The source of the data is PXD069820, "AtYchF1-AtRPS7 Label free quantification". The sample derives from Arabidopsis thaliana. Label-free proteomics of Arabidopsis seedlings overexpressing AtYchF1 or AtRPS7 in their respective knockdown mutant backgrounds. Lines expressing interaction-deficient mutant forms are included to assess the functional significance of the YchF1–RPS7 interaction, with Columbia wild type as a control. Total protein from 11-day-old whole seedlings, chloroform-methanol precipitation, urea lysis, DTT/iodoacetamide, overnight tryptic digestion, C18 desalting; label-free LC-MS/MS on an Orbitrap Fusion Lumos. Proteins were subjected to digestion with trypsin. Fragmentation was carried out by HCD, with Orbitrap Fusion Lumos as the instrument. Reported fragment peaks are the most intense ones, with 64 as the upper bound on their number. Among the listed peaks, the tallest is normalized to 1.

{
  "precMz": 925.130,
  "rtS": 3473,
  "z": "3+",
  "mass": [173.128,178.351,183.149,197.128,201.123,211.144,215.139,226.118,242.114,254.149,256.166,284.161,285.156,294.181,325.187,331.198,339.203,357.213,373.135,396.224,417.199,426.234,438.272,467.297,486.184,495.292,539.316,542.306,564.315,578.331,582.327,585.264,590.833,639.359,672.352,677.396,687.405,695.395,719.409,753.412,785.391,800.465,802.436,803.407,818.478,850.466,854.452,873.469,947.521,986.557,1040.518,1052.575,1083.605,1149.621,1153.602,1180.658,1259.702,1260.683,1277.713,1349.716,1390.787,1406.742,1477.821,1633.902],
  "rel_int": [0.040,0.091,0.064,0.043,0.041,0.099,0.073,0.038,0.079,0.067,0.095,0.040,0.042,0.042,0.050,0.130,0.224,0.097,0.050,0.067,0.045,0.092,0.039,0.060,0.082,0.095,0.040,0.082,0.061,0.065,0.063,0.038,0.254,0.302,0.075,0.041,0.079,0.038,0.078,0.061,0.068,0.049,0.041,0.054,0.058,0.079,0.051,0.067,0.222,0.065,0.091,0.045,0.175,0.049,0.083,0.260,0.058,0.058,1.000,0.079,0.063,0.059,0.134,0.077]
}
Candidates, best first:
#1 [Acetyl]-AQEDVTAVATNGAGPVETHLVFTEFK, probability 0.60
#2 something else, probability 0.40
Fragment annotation: 242.114 -> b2; 294.181 -> y2; 486.184 -> b4; 1349.716 -> y11
Another precursor seems to contribute: AALTSLDMPLQGVSLPPPLADKVEPSK (3+), giving 256.166 -> b3; 331.198 -> y3; 357.213 -> b4; 672.352 -> b7; 687.405 -> y6; 802.436 -> y7; 873.469 -> y8; 986.557 -> y9; 1083.605 -> y10; 1180.658 -> y11; 1277.713 -> y12; 1390.787 -> y13; 1477.821 -> y14